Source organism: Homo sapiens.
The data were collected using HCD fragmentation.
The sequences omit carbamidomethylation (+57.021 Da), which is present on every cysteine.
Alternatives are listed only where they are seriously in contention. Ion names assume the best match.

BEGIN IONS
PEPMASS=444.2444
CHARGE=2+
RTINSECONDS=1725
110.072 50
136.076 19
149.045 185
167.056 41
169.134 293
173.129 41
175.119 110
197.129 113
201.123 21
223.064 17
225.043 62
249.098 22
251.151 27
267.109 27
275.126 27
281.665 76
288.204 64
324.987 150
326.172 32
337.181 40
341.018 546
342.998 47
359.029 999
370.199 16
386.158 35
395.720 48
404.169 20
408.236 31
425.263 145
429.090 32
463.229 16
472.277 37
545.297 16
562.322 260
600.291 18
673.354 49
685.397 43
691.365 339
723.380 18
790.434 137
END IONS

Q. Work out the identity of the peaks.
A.
- immonium H, 110.072
- a2, 169.134
- y1, 175.119
- b2, 197.129
- int. EH-H2O, 249.098
- int. HL, 251.151
- int. EH, 267.109
- int. HH, 275.126
- y4(2+), 281.665
- y2, 288.204
- b3, 326.172
- y5-H2O(2+), 337.181
- int. EHH-H2O, 386.158
- y6(2+), 395.720
- int. EHH, 404.169
- y3-NH3, 408.236
- y3, 425.263
- b4, 463.229
- y4-NH3, 545.297
- y4, 562.322
- b5, 600.291
- y5-H2O, 673.354
- y5, 691.365
- y6, 790.434

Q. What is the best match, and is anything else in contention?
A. PVEHHLR (confident, 99%)

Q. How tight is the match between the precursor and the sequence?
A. m/z (calc) = 444.2459; error = -3.5 ppm.

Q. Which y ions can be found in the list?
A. y1, y2, y3, y4, y5 and y6.

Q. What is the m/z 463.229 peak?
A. m/z 463.229: b4, the first 4 residues (PVEH), charge 1+.

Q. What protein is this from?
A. Hexosaminidase D (HEXD, Q8WVB3), residues 267 to 273.